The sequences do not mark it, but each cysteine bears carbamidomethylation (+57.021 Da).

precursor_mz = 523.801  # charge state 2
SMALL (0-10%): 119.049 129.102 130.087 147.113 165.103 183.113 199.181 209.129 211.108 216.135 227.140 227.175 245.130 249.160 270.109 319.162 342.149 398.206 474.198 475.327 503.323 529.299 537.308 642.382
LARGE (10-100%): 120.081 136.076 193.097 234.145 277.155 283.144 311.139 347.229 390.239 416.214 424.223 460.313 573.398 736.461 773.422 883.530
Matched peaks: y1 +K at 147.113, y2 +S at 234.145, y3 +I at 347.229, y4 +L at 460.313, y5 +L at 573.398, y6 +Y at 736.461, y7 +F at 883.530, b2 +YF at 311.139, b3 +Y at 474.198, y1-H2O at 129.102, y1-NH3 at 130.087, y2-H2O at 216.135, a2 at 283.144, int(LL-CO) at 199.181, int(LL) at 227.175, int(YL-CO) at 249.160, int(YL) at 277.155, int(YLL) at 390.239, int(FYL) at 424.223, int(YLLI) at 503.323, int(FYLL) at 537.308, imm. F at 120.081, imm. Y at 136.076
Match: YFYLLISK 0.99
Modifications: none
Elemental formula: C54H79N9O12
Share of listed intensity explained: 78%
From protein: BRCA2 and CDKN1A-interacting protein (BCCIP, Q9P287)
Residues: 217-224

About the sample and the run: organism=Homo sapiens. Peptides were fragmented with HCD.